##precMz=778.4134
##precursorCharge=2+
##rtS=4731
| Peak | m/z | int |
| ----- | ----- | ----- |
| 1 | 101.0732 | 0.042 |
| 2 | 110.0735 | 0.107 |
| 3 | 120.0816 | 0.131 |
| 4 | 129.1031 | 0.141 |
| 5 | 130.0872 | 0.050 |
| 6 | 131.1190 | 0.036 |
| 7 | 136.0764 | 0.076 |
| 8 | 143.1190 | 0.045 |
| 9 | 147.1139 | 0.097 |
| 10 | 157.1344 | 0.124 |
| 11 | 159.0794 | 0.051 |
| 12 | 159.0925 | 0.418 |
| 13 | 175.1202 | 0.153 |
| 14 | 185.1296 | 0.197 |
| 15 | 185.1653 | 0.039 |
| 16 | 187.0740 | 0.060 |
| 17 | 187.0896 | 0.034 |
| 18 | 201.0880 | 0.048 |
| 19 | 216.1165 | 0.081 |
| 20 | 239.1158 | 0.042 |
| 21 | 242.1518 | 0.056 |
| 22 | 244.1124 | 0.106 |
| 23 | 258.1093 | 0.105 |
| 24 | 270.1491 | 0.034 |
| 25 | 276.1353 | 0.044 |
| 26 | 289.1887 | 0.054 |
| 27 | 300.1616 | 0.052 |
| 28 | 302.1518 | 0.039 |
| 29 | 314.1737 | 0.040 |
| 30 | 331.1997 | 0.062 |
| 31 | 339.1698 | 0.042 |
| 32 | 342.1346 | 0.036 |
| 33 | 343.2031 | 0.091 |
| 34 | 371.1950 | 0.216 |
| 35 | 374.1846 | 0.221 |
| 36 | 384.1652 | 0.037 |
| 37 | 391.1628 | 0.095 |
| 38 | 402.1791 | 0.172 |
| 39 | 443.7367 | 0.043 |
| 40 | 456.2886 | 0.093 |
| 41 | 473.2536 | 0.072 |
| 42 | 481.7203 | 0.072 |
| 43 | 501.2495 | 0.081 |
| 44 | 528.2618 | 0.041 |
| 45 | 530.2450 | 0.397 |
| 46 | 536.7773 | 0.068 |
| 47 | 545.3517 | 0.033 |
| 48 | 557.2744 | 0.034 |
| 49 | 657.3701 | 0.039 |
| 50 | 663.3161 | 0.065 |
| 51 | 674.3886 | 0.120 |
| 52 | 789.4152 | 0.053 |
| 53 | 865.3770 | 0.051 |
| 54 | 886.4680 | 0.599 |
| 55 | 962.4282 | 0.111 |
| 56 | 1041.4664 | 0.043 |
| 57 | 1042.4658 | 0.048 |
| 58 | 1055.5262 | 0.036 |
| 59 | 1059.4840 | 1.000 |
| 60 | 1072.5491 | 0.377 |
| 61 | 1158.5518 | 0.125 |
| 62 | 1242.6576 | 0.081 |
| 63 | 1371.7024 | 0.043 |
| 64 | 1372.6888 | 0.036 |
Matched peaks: 175.12 is y1 +R, 674.39 is y5, 789.42 is y6 +D, 886.47 is y7 +P, 443.74 is y7(2+), 1072.55 is y8 +W, 536.78 is y8(2+), 1242.66 is y10 +GI, 1371.70 is y11 +E, 185.13 is b2 +IA, 314.17 is b3 +E, 371.20 is b4 +G, 1055.53 is y8-NH3, 528.26 is y8-NH3(2+), 157.13 is a2, 258.11 is int AEG, 342.13 is int PDE, 159.09 is imm(W)
Plausible peptides:
1. IAEGIWPDEIKER (high, 99%)
Mass error: +5.2 ppm; Matched intensity: 38%; Bond coverage: 8 of 12; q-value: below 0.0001; Source protein: Dolichyl-diphosphooligosaccharide--protein glycosyltransferase subunit STT3 (STT3, Q5ALU8); Species: Candida albicans; Precursor neutral mass: 1554.812 Da

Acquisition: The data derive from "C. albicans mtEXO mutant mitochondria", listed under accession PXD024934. The specimen is from Candida albicans. Conditions of this sample: material: isolated mitochondria; extract: FASP trypsin digest. Proteolysis was carried out with trypsin. The instrument in this experiment was LTQ Orbitrap Elite; ions were fragmented by HCD.